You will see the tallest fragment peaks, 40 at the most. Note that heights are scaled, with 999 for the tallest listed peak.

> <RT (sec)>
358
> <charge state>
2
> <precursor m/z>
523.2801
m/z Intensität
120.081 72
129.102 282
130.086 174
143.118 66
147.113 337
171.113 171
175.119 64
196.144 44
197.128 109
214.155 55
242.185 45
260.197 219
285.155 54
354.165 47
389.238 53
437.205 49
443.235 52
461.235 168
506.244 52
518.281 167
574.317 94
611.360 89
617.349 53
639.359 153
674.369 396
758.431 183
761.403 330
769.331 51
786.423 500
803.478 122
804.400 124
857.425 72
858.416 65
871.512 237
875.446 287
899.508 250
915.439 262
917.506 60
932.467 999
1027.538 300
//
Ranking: {"IGNSGVEEIK": "99%"}
Precursor error: +0.5 ppm
Intensity explained: 58%
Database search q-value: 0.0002
Precursor neutral mass: 1044.546 Da
Order not fixed by the main ion series: none
Peak annotations:
y(1)-H2O	129.10
y(1)-NH3	130.09
a(2)	143.12
y(1)	147.11
b(2)	171.11
y(2)-H2O	242.19
y(2)	260.20
b(3)	285.16
y(3)	389.24
y(4)	518.28
y(5)	617.35
y(6)	674.37
y(7)	761.40
b(8)-NH3	769.33
y(8)-NH3	858.42
y(8)	875.45
y(9)-NH3	915.44
y(9)	932.47

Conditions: The proteins had been digested by trypsin. The instrument was Orbitrap Fusion Lumos.